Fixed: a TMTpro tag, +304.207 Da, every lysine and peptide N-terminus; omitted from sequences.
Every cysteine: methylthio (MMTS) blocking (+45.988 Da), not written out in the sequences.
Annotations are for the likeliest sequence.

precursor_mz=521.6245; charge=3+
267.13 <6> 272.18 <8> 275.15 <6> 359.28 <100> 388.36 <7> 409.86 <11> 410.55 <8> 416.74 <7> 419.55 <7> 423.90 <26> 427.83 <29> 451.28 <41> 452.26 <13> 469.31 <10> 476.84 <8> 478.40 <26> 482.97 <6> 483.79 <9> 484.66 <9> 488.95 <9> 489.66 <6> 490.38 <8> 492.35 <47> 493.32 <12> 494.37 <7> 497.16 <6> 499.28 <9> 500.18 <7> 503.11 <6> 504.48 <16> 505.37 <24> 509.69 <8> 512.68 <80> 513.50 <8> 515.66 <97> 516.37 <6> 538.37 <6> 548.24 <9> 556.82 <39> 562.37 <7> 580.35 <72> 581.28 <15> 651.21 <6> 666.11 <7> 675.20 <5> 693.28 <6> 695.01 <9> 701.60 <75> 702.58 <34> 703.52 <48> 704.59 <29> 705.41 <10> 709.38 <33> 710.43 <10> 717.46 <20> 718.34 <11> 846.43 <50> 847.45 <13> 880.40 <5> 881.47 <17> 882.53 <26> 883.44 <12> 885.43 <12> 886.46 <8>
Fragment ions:
359.28: y3²⁺
423.90: b4²⁺
427.83: y4²⁺
451.28: y1
492.35: b5²⁺ or y5²⁺
515.66: precursor-H2O³⁺
580.35: y2 or b2
709.38: b3
710.43: b3 iso1
717.46: y3
718.34: y3 iso1
846.43: b4
847.45: b4 iso1
Candidate: FQEHHEK, probability 0.99
Modifications: only the fixed ones
Precursor error: +1.2 ppm
Share of listed intensity explained: 43%
Cleavages seen: 3 of 6
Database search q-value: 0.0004
Protein match: USP6 N-terminal-like protein (USP6NL, Q92738)
Position in protein: 234-240
Taxon: Homo sapiens

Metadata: Species: Homo sapiens. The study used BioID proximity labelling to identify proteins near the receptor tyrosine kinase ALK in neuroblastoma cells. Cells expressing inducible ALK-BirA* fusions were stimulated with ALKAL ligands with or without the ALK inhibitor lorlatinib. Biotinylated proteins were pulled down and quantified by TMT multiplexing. The sample: strain: neuroblastoma cell line expressing inducible ALK-BirA*; material: cells; extract: streptavidin pull-down of biotinylated proteins. Protease: trypsin. Acquisition: CID on Orbitrap Fusion Lumos. Expect fragment mass errors of up to 0.5 m/z.